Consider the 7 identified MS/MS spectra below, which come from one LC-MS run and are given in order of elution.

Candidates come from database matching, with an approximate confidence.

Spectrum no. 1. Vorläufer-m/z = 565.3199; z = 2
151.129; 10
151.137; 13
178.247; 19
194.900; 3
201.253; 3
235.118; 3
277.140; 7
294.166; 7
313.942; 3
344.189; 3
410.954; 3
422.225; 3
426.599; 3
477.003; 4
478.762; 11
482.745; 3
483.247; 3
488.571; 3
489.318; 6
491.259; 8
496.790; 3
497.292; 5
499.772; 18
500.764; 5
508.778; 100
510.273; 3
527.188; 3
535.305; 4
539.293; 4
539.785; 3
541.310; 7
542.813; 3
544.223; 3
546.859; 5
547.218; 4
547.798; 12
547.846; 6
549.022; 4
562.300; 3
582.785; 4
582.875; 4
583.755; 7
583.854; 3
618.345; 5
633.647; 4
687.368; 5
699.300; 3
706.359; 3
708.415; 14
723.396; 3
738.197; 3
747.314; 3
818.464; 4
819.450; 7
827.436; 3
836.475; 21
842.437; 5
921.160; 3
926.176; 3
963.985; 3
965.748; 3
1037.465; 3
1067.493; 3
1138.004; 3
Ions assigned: y6 (708.42) | y7 +Q (836.48) | y8++ +R (496.79) | b2 +HR (294.17) | b3 +Q (422.23) | b5 +PV (618.35) | b7 +SH (842.44) | b8++ +R (499.77) | y7-H2O (818.46) | y7-NH3 (819.45) | b2-NH3 (277.14) | b6-H2O (687.37) | b6-H2O++ (344.19) | b8-NH3++ (491.26)
Call: HRQPVSHRL 0.99
Mass error: -1.1 ppm

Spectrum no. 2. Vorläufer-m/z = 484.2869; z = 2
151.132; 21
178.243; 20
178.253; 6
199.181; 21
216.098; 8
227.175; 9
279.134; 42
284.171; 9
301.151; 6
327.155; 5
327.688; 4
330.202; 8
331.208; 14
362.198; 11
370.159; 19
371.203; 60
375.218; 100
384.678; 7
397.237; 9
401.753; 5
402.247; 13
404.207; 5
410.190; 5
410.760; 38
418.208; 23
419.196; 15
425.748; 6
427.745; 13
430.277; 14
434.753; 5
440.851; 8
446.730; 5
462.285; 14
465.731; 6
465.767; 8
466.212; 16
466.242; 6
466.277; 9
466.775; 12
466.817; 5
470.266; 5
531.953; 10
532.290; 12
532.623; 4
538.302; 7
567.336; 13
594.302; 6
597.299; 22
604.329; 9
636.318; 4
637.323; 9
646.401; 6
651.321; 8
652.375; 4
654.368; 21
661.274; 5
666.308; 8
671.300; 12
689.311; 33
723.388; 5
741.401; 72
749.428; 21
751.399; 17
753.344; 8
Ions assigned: y3 +RGV (331.21) | y4 +V (430.28) | y5 +H (567.34) | y5++ (284.17) | y6 +S (654.37) | y6++ (327.69) | y7 +S (741.40) | y7++ (371.20) | y8++ +L (427.75) | b2 +LL (227.18) | b5 +SSH (538.30) | b7++ +VR (397.24) | b8++ +G (425.75) | y7-H2O (723.39) | y7-H2O++ (362.20) | a2 (199.18)
Call: LLSSHVRGV 0.99
Mass error: -1.9 ppm

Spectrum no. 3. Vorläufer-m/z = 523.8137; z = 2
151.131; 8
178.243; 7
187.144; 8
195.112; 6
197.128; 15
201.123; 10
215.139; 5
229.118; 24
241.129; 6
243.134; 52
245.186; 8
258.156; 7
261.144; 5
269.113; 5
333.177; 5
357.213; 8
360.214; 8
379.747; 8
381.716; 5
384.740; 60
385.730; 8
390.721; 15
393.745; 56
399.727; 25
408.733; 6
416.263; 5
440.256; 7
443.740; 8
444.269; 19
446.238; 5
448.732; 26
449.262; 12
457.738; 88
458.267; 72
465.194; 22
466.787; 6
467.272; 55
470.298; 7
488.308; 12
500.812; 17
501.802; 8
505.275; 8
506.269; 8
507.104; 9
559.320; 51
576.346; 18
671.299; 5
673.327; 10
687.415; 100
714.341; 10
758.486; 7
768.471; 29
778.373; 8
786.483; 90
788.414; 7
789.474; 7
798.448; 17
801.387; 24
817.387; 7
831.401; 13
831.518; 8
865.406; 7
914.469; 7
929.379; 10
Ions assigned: y2 +EL (261.14) | y3 +V (360.21) | y4 +K (488.31) | y7 +STL (789.47) | b2 +TR (258.16) | b4 +ST (446.24) | b5 +L (559.32) | b6 +K (687.42) | b7 +V (786.48) | b7++ (393.75) | b8++ +E (458.27) | y2-H2O (243.13) | y4-H2O (470.30) | b2-NH3 (241.13) | b7-H2O (768.47) | b7-H2O++ (384.74) | b8-H2O++ (449.26) | a7 (758.49) | internal-TL-CO (187.14) | internal-TL-H2O (197.13) | internal-VE-CO (201.12) | internal-TL (215.14) | internal-VE (229.12) | internal-KVE (357.21)
Call: TRSTLKVEL 0.99
Mass error: -0.3 ppm
Probable co-eluting peptide: TRSQAEQLL, 2+, precursor 523.29. Ions: y2 (245.19) | b6 (673.33) | y7 (788.41) | b7 (801.39) | b8 (914.47)

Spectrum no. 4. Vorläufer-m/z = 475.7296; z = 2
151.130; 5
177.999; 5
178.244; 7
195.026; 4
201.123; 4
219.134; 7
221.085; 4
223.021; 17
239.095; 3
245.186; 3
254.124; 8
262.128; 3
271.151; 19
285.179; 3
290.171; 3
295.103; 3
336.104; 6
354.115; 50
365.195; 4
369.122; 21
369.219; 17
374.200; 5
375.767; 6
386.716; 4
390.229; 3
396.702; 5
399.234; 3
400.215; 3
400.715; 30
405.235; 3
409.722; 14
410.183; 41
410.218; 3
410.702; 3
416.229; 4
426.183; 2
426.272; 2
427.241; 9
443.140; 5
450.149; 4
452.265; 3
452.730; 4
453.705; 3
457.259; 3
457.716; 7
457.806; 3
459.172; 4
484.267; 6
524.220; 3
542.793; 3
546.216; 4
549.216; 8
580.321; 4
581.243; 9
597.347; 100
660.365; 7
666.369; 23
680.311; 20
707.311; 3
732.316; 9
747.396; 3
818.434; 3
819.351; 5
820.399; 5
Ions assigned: y2 +SI (219.13) | y5 +MAC (524.22) | y6 +G (581.24) | y7 +V (680.31) | b2 +RN (271.15) | b4 +VG (427.24) | b8++ (410.18) | y2-H2O (201.12) | b2-NH3 (254.12) | b4-NH3 (410.22)
Call: RNVGMACSI 0.98
Mass error: -2.8 ppm
Probable co-eluting peptide: NQSDTSVSL, 2+, precursor 475.72. Ions: y4 (405.24) | b5 (546.22) | b7 (732.32) | b8 (819.35)

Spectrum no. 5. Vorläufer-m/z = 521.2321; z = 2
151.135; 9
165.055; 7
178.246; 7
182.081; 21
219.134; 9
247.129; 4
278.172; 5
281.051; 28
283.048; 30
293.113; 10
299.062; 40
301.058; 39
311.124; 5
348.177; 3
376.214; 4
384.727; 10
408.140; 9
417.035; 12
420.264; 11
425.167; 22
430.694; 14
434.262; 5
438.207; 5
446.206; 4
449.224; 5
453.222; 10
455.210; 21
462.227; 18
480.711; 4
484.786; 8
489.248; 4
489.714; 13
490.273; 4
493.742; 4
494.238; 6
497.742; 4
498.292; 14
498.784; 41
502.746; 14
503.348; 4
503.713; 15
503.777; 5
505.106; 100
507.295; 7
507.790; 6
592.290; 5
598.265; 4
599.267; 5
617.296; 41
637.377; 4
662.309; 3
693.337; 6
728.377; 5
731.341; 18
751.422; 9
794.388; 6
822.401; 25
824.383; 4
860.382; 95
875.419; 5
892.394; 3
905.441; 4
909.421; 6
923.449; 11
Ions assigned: y1 +Y (182.08) | y2 +E (311.12) | y3 +N (425.17) | b6 (617.30) | b7 +N (731.34) | b8 +E (860.38) | y2-H2O (293.11) | y3-NH3 (408.14)
Call: M[+15.9949]PTTGINEY 0.90
Mass error: +1.1 ppm

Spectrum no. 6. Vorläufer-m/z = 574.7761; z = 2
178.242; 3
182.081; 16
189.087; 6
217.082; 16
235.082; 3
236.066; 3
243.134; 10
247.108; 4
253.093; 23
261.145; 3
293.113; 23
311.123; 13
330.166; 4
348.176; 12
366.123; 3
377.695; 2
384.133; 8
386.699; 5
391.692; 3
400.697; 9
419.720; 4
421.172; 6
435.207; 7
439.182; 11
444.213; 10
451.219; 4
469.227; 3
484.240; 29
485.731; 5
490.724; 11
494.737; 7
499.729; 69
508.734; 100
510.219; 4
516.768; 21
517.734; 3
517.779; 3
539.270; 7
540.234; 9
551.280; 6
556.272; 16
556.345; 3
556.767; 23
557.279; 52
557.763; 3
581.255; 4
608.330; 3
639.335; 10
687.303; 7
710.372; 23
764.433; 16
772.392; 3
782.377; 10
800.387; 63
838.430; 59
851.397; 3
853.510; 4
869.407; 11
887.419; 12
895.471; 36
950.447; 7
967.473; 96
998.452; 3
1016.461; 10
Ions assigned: y1 +Y (182.08) | y2 +E (311.12) | y3 +Q (439.18) | y4 +A (510.22) | y5 +A (581.26) | b6 (639.34) | b7 +A (710.37) | b8 +Q (838.43) | b9 +E (967.47) | y2-H2O (293.11) | y3-H2O (421.17) | b9-NH3 (950.45) | internal-PLEE (469.23)
Call: VPLEEAAQEY 0.99
Mass error: -1.8 ppm
Probable co-eluting peptide: DHMRFISEL, 2+, precursor 574.28. Ions: b2 (253.09) | y2 (261.15) | y3 (348.18) | b3 (384.13) | b4 (540.23) | y5 (608.33) | b5 (687.30) | y6 (764.43) | b6 (800.39) | b7 (887.42) | y7 (895.47) | b8 (1016.46)

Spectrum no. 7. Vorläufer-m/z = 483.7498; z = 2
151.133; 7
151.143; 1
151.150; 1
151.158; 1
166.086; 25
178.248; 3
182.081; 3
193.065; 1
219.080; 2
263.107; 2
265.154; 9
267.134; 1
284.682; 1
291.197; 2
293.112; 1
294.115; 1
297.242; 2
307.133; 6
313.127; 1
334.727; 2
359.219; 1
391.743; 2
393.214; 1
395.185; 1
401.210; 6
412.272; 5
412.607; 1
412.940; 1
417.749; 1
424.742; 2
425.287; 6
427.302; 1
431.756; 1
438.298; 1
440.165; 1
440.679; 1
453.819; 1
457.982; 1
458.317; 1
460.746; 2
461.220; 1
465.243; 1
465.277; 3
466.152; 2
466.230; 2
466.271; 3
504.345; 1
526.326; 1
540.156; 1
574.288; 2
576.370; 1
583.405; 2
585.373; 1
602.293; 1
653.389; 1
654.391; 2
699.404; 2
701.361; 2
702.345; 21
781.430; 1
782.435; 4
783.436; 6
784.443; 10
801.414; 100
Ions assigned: y1 +F (166.09) | y2 +V (265.15) | y3 +Q (393.21) | b5 (574.29) | b6 +Q (702.35) | b7 +V (801.41) | internal-YE (293.11)
Call: LPYEAQVF 0.90
Mass error: -0.8 ppm

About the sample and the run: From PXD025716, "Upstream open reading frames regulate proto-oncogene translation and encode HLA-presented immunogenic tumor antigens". The sample is from Homo sapiens. Experimental condition: material: CD34-enriched hematopoietic progenitor cells from mobilized blood; clinical group: benign (no hematological malignancy); extract: HLA class I peptides (W6/32 immunoaffinity); method: nano-LC-MS/MS, Orbitrap Fusion Lumos, CID, positive. Take into account that no protease digestion was applied to these peptides. Fragmentation mode: CID.